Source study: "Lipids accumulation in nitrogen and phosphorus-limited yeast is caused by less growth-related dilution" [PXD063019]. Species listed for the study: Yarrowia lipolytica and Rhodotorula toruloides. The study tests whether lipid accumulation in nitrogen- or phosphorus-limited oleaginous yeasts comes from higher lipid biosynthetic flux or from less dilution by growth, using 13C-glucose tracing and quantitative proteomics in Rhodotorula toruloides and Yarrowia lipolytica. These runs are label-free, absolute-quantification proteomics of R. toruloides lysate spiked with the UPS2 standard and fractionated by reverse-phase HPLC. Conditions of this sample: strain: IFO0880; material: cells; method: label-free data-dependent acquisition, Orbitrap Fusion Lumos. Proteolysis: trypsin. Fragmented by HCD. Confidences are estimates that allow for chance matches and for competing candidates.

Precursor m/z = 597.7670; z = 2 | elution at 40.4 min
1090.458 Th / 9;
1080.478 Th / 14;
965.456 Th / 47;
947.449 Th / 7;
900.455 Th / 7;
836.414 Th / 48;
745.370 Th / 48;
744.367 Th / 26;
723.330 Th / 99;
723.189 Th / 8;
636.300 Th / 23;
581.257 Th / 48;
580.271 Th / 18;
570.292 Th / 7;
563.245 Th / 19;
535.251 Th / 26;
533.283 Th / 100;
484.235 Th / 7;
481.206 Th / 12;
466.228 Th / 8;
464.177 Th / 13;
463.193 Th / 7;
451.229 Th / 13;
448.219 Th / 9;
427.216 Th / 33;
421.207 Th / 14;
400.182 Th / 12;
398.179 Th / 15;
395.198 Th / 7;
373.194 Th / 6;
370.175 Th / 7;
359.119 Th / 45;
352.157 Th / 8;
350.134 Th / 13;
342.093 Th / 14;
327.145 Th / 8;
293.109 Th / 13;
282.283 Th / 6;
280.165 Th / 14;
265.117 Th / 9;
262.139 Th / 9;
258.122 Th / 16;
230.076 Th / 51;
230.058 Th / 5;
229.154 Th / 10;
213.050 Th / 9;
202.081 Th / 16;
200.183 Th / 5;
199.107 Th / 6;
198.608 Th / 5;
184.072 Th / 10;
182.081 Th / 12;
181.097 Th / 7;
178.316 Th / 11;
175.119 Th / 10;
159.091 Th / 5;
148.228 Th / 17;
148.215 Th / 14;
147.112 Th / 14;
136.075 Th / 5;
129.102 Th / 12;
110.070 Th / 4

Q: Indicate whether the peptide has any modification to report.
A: The answer is no.

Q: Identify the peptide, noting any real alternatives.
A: NDELSTSWDK (confident)

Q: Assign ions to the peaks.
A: 129.102: y1-H2O+ | 147.112: y1+ | 159.091: imm(W) | 202.081: a2+ | 213.050: b2-NH3+ | 230.076: b2+ | 262.139: y2+ | 342.093: b3-NH3+ | 359.119: b3+ | 448.219: y3+ | 535.251: y4+ | 636.300: y5+ | 723.330: y6+ | 836.414: y7+ | 947.449: y8-H2O+ | 965.456: y8+ | 1080.478: y9+

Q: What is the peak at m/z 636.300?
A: Peak m/z 636.300 -> y5+: the last 5 residues (TSWDK), charge 1+.